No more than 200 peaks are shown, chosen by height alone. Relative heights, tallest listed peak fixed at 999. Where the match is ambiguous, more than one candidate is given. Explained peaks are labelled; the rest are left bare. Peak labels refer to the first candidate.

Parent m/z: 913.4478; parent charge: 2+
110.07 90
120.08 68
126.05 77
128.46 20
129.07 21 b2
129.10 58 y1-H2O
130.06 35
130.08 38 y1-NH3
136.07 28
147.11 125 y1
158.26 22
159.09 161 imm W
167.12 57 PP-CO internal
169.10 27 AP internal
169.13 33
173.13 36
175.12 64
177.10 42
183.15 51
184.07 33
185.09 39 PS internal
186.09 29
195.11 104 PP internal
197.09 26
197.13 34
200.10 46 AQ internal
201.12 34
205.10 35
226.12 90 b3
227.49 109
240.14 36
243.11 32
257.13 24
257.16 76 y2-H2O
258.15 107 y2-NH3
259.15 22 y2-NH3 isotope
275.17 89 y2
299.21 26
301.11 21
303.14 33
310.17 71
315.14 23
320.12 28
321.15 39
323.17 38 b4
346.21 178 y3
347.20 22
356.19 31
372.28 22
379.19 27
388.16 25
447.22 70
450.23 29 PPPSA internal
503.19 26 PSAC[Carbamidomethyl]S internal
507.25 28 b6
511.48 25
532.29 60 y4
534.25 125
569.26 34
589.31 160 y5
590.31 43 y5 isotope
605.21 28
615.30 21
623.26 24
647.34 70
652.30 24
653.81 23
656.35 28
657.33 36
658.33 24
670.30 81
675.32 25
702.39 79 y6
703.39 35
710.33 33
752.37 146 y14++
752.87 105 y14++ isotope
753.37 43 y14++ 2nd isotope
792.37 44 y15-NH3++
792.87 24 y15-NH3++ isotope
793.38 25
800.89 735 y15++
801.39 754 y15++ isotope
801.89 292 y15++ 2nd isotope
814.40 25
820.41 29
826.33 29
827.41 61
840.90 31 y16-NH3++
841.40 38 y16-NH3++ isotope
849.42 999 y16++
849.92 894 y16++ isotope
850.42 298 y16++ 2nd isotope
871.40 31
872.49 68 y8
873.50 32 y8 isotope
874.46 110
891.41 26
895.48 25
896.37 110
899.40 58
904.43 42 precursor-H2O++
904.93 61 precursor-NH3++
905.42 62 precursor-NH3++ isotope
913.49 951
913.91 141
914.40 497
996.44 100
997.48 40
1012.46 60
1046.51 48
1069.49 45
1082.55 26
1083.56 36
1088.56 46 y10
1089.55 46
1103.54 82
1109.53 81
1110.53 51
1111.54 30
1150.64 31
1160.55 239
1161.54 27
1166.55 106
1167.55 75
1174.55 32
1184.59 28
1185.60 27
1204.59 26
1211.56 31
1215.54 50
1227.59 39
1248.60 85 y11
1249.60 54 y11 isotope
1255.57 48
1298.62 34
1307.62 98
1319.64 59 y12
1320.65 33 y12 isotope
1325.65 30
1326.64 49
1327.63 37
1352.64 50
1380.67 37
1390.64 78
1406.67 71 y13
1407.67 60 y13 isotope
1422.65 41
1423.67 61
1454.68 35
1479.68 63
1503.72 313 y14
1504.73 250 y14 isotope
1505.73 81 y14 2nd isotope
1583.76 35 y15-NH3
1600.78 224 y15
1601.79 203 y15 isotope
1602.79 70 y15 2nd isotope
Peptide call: GAPPPSAC[Carbamidomethyl]SEGLLGWAQK 0.99
Chemical formula: C80H124N22O25S; Monoisotopic mass: 1824.8829 Da; Precursor mass error: -1.0 ppm; Share of listed intensity explained: 56%; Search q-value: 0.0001

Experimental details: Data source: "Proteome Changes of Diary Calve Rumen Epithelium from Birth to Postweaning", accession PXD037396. The sample originates from Bos taurus. The sample: strain: Holstein; material: rumen epithelium. Digest: trypsin. Recorded with HCD fragmentation (instrument: Q Exactive HF).